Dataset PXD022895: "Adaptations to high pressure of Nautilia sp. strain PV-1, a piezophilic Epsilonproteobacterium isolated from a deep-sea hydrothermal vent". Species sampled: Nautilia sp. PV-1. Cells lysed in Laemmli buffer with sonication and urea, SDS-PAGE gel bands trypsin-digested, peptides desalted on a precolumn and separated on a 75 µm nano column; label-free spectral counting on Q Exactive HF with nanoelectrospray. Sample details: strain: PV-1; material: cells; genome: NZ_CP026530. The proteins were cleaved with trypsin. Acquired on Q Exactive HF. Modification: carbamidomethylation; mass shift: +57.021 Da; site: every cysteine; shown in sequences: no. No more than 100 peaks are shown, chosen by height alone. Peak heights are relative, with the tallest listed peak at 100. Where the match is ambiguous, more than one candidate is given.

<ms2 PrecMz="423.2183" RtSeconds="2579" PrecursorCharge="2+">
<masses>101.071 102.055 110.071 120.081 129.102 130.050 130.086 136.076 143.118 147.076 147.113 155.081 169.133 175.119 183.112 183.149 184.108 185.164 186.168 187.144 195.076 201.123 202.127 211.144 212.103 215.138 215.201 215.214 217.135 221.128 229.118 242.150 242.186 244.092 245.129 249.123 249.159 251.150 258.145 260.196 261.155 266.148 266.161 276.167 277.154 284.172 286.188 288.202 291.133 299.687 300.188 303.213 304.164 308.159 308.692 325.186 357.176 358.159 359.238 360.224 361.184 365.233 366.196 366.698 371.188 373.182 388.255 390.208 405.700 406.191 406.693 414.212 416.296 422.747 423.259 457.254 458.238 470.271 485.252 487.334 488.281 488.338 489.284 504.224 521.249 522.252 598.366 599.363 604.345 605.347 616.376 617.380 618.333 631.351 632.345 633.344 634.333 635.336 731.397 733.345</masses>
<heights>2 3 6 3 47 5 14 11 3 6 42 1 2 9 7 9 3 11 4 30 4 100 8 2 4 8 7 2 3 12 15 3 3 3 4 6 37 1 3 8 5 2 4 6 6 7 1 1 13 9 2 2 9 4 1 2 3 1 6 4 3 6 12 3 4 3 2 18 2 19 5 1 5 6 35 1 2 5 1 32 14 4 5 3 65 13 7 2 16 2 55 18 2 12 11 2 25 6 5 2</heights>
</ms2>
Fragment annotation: y1+ = 175.119; a2+ = 184.108; b2-NH3+ = 195.076; b2+ = 212.103; y2+ = 276.167; b3-NH3+ = 308.159; b3+ = 325.186; y6++ = 366.196; y6++ isotope = 366.698; y3-NH3+ = 373.182; y3+ = 390.208; precursor-H2O++ = 414.212; y4-NH3+ = 504.224; y4+ = 521.249; y4+ isotope = 522.252; y5+ = 634.333; y5+ isotope = 635.336
Interpretation: NPLMNTR, very high
Share of listed intensity explained: 19%
Backbone bonds with an ion: 6 of 6
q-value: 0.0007
Measured neutral mass: 844.422 Da
Residues whose order the peaks leave open: none
Apparently also in the isolation window: DLEALRK (2+), giving y1+ = 147.113; b2+ = 229.118; y2+ = 303.213; b3+ = 358.159; y3+ = 416.296; y4+ = 487.334; y5+ = 616.376